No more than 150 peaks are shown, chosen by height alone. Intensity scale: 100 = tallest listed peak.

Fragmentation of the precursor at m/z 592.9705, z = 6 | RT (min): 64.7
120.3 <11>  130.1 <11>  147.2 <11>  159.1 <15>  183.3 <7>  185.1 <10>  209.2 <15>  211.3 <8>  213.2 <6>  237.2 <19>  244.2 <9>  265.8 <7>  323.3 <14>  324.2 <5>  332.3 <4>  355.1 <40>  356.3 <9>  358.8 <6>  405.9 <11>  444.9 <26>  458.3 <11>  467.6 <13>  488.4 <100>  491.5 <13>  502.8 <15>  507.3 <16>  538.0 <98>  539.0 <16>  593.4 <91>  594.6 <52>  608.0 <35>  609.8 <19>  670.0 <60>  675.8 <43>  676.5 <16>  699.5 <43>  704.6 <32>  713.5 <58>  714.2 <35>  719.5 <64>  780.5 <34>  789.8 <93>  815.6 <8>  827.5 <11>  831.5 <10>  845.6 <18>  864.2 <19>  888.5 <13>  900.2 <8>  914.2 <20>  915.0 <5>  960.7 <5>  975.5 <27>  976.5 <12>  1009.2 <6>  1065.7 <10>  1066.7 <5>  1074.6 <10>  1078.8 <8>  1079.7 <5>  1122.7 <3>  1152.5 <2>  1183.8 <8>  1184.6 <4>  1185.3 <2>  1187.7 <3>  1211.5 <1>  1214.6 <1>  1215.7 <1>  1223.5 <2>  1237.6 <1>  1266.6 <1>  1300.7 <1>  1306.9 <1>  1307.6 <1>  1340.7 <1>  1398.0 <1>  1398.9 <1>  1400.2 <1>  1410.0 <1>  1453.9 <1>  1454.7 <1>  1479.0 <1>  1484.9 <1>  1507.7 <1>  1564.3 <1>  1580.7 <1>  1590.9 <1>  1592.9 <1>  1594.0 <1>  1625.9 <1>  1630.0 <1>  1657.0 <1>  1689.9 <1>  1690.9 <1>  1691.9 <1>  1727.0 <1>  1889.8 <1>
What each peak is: 147.2 y1 +K, 265.8 y4^2 +RQV, 323.3 y5^2 +D, 831.5 y7 +AD, 888.5 y8 +G, 444.9 y8^2, 975.5 y9 +S, 488.4 y9^2, 1074.6 y10 +V, 538.0 y10^2, 1187.7 y11 +I, 699.5 y13^2 +PL, 815.6 y15^2 +TM, 864.2 y16^2 +P, 780.5 y21^3, 237.2 b2 +HV, 608.0 b11^2, 845.6 b15^2, 914.2 b16^2 +H, 609.8 b16^3, 675.8 b18^3 +PT, 1078.8 b19^2 +M, 719.5 b19^3, 1183.8 b21^2 +PL, 789.8 b21^3, 827.5 b22^3 +I, 130.1 y1-NH3, 332.3 b3-H2O, 209.2 a2, 120.3 immonium F, 159.1 immonium W, 976.5 y9 13C
Putative peptide: HVLEGHDRGVNWAAFHPTMPLIVSGADDRQVK
ID confidence: firm
Mods: none
Molecular formula: C157H242N48O45S
Precursor error: -1.4 ppm
Matched intensity: 57%
Cleavages seen: 15 of 31
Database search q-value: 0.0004
Protein match: Coatomer subunit alpha (COPA, P53621)
Protein's organism: Homo sapiens
Precursor neutral mass: 3551.779 Da
Stretches of unproven order: H1-V2, L3-N11, W12-F15, P20-L21, A26-D27, R29-V31

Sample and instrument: The material is from Homo sapiens. The sample: strain: MDA-MB-231; material: cell lysate; treatment: plated on fibrillar type I collagen; time: 90 min on collagen; extract: anti-GFP immunoprecipitation (GFP-Trap), on-bead digest. Proteolysis was carried out with trypsin. Fragmentation was carried out by HCD, with Orbitrap Fusion as the instrument. The fragment scans are low resolution (about ±0.5 m/z).